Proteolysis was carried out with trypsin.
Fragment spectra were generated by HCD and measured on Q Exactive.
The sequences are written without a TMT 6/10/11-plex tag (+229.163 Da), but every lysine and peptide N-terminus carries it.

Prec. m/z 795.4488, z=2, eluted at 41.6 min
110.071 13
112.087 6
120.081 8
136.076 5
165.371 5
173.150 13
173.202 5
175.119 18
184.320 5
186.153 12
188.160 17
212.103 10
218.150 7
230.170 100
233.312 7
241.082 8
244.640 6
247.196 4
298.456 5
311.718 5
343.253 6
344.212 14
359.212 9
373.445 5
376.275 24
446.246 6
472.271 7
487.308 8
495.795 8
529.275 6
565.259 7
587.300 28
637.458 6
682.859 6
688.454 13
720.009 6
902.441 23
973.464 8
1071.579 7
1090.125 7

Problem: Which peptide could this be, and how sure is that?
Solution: NQDVTDAIQK [0.99]

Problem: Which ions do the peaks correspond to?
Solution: y1 (376.275); y4 (688.454); b1 (344.212); b2 (472.271); b3 (587.300); b6 (902.441); y2-NH3 (487.308); tag ion (230.170)

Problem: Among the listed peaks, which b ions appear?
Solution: b1, b2, b3 and b6.

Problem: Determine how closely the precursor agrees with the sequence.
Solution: Calculation gives m/z 795.4486, hence an error of +0.3 ppm.

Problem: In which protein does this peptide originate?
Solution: ERBB-3 BINDING PROTEIN 1 (KIW84_056729, A0A9D4X406, Pisum sativum), residues 161 to 170 (shared; other genes: 2).

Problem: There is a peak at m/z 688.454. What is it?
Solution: That's y4 at m/z 688.454, in other words the last 4 residues (AIQK), charge 1+.